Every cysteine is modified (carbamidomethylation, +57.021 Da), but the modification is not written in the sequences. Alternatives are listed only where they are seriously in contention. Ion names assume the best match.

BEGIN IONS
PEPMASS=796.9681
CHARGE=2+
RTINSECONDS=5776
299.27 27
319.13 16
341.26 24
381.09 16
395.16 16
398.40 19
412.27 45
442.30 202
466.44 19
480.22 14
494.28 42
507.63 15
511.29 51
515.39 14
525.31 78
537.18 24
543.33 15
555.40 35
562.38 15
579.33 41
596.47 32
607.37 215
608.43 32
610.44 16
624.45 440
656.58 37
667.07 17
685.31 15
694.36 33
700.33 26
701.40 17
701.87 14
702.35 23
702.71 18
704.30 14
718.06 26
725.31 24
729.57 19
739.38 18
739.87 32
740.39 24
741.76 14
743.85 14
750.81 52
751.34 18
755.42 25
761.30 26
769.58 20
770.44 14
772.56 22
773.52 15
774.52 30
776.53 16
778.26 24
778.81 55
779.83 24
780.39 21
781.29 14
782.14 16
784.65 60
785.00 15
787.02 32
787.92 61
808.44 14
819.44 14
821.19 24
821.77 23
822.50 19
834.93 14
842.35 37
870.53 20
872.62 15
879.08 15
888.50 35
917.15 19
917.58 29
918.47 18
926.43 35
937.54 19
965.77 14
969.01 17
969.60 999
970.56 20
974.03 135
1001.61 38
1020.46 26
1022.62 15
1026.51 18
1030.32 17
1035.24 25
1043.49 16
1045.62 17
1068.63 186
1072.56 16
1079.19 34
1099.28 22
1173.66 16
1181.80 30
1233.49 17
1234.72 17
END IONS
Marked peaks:
656.58,y6
969.60,y9 +PTD
1068.63,y10 +V
1181.80,y11 +L
412.27,b4
525.31,b5 +L
624.45,b6 +V
607.37,b6-NH3
596.47,a6
608.43,b6-NH3 13C
970.56,y9 13C
Sequence: ILNALVPTDPTVLAR
Reliability: 99%
Monoisotopic mass: 1591.9297 Da; Precursor mass error: -5.1 ppm; Share of listed intensity explained: 47%; Bond coverage: 4 of 14; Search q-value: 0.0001; Order not shown by the fragments: I1-A4, P7-D9, P10-R15

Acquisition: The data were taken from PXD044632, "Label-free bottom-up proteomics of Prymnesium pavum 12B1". This one is from Prymnesium parvum. The peptides result from digestion with trypsin. Recorded with CID fragmentation (instrument: Orbitrap Fusion). MS2 resolution: low (0.5 m/z tolerance).